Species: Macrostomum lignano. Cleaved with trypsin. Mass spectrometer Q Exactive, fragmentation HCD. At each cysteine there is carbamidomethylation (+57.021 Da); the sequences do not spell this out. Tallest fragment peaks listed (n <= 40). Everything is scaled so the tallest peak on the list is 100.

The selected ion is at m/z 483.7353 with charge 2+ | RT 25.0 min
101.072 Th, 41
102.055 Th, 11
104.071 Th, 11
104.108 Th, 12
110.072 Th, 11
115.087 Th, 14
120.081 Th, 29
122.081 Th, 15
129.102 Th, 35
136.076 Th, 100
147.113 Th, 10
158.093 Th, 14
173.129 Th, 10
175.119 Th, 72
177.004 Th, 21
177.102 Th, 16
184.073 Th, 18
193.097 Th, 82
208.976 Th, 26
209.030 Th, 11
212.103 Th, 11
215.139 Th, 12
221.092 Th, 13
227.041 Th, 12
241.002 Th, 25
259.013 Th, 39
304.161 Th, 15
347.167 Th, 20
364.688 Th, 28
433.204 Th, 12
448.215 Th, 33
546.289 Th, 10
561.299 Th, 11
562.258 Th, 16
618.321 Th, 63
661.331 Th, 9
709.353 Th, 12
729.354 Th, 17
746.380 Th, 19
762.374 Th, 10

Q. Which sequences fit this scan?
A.
1) GYQGLTGDR: 0.99

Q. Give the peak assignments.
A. 101.07 (immonium Q); 136.08 (immonium Y); 158.09 (y1-NH3); 175.12 (y1); 193.10 (a2); 215.14 (internal LT); 221.09 (b2); 347.17 (y3); 364.69 (y7-H2O++); 448.22 (y4); 561.30 (y5); 618.32 (y6); 729.35 (y7-NH3); 746.38 (y7)

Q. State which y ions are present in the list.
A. y1, y3, y4, y5, y6 and y7.